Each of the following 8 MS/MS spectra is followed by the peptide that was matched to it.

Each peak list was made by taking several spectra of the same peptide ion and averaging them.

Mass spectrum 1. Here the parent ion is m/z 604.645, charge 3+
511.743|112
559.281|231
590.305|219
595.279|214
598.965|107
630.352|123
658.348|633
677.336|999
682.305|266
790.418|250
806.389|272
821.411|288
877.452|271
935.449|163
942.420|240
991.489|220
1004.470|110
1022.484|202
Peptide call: KGMLEVYNSLSEEGKK
Estimated probability: 90%
Modifications: none
Elemental formula: C78H130N20O27S
Explained intensity: 80%
Peak identities:
mz,ion
590.305,y5
677.336,y6
790.418,y7
877.452,y8
991.489,y9
559.281,b5
658.348,b6
821.411,b7
935.449,b8
1022.484,b9
511.743,b9++
1004.470,b9-H2O
630.352,a6
598.965,parent-NH3+++

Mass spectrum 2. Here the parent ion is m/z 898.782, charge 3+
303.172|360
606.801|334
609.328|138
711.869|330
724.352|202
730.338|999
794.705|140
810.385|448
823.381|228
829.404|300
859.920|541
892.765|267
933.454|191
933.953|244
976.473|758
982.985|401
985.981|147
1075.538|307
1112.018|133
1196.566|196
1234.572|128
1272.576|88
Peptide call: ILSGTHDGMTTGTPIHVFVPNTDQR
Estimated probability: 90%
Modifications: none
Elemental formula: C116H184N34O38S
Explained intensity: 98%
Peak identities:
mz,ion
303.172,y2
730.338,y6
829.404,y7
976.473,y8
1075.538,y9
606.801,y10++
711.869,y12++
985.981,y18++
1112.018,y20++
1234.572,y23++
823.381,y23+++
609.328,b6
724.352,b7
1272.576,b13
810.385,b16++
859.920,b17++
933.454,b18++
982.985,b19++
1196.566,b23++
892.765,parent-H2O+++
933.953,b18++ isotope

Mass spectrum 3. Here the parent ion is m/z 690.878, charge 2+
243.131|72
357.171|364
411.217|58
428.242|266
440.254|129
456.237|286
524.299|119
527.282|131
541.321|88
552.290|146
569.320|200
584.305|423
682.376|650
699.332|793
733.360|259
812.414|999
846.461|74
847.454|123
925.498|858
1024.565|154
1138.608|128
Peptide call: LENVLLDGSPAPR
Estimated probability: 99%
Modifications: none
Elemental formula: C60H101N17O20
Explained intensity: 80%
Peak identities:
mz,ion
440.254,y4
527.282,y5
584.305,y6
699.332,y7
812.414,y8
925.498,y9
1024.565,y10
1138.608,y11
243.131,b2
357.171,b3
456.237,b4
569.320,b5
552.290,b5-NH3
428.242,a4
541.321,a5

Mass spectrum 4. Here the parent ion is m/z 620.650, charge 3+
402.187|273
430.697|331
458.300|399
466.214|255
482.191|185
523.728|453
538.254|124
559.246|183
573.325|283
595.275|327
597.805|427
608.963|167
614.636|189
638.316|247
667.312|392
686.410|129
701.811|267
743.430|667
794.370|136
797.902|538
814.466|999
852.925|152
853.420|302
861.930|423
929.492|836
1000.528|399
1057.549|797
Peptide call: HQSELAHGAN[Deamidated]AGLDIAVR
Estimated probability: 99%
Modifications: deamidation on N10
Elemental formula: C78H126N26O27
Explained intensity: 89%
Peak identities:
mz,ion
458.300,y4
573.325,y5
686.410,y6
743.430,y7
814.466,y8
929.492,y9
1000.528,y10
1057.549,y11
597.805,y12++
797.902,y16++
861.930,y17++
482.191,b4
595.275,b5
402.187,b7++
430.697,b8++
466.214,b9++
523.728,b10++
559.246,b11++
701.811,b14++
852.925,y17-H2O++
853.420,y17-NH3++
614.636,parent-H2O+++

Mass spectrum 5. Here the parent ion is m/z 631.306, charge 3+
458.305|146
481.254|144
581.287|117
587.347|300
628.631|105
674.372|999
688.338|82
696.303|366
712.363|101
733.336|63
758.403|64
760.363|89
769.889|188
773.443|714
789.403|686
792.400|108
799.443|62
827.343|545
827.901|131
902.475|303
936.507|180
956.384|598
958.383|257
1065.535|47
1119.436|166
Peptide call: HALAMGDMEYVSELLGR
Estimated probability: 99%
Modifications: none
Elemental formula: C81H130N22O26S2
Explained intensity: 64%
Peak identities:
mz,ion
458.305,y4
587.347,y5
674.372,y6
773.443,y7
936.507,y8
1065.535,y9
581.287,b6
696.303,b7
827.343,b8
956.384,b9
1119.436,b10

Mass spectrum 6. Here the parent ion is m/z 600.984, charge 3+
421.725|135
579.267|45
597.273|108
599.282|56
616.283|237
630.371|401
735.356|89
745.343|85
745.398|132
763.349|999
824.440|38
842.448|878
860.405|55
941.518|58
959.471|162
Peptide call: KSDVGEFPVPDPSSLVK
Estimated probability: 90%
Modifications: none
Elemental formula: C81H129N19O27
Explained intensity: 97%
Peak identities:
mz,ion
630.371,y6
745.398,y7
842.448,y8
421.725,y8++
941.518,y9
616.283,b6
763.349,b7
860.405,b8
959.471,b9
824.440,y8-H2O
745.343,b7-H2O
735.356,a7
597.273,int PDPSSL

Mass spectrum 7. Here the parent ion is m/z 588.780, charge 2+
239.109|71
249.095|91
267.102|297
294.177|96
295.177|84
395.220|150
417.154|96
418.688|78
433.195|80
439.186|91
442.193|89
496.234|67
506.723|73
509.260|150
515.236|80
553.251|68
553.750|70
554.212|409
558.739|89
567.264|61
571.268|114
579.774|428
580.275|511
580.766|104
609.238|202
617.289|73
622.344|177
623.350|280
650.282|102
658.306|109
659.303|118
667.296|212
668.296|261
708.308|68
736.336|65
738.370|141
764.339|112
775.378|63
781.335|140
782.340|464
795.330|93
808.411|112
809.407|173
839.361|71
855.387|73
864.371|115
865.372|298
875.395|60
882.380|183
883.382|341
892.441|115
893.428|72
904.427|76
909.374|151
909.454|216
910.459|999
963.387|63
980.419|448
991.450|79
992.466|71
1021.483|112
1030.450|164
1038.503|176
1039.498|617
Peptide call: HETADIN[Deamidated]TFK
Estimated probability: 99%
Modifications: deamidation on N7
Elemental formula: C51H77N13O19
Explained intensity: 61%
Peak identities:
mz,ion
294.177,y2
395.220,y3
623.350,y5
738.370,y6
809.407,y7
910.459,y8
1039.498,y9
267.102,b2
439.186,b4
554.212,b5
667.296,b6
782.340,b7
883.382,b8
442.193,b8++
1030.450,b9
892.441,y8-H2O
893.428,y8-NH3
1021.483,y9-H2O
249.095,b2-H2O
764.339,b7-H2O
865.372,b8-H2O
433.195,b8-H2O++
506.723,b9-H2O++
239.109,a2
855.387,a8
579.774,parent-H2O++
580.275,parent-NH3++
580.766,parent-NH3++ isotope

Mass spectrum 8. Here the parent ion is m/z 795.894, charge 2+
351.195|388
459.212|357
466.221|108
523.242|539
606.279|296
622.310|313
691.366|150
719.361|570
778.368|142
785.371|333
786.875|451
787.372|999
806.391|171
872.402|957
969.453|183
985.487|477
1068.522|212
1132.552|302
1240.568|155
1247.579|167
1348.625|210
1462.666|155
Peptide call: KNTDFISYVGDGFK
Estimated probability: 99%
Modifications: none
Elemental formula: C73H107N17O23
Explained intensity: 98%
Peak identities:
mz,ion
351.195,y3
466.221,y4
523.242,y5
622.310,y6
785.371,y7
872.402,y8
985.487,y9
1132.552,y10
1247.579,y11
1348.625,y12
1462.666,y13
459.212,b4
606.279,b5
719.361,b6
806.391,b7
969.453,b8
1068.522,b9
1240.568,b11
691.366,a6
786.875,parent-H2O++
787.372,parent-NH3++

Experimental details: The sample was obtained from Zea mays. Acquired with CID fragmentation.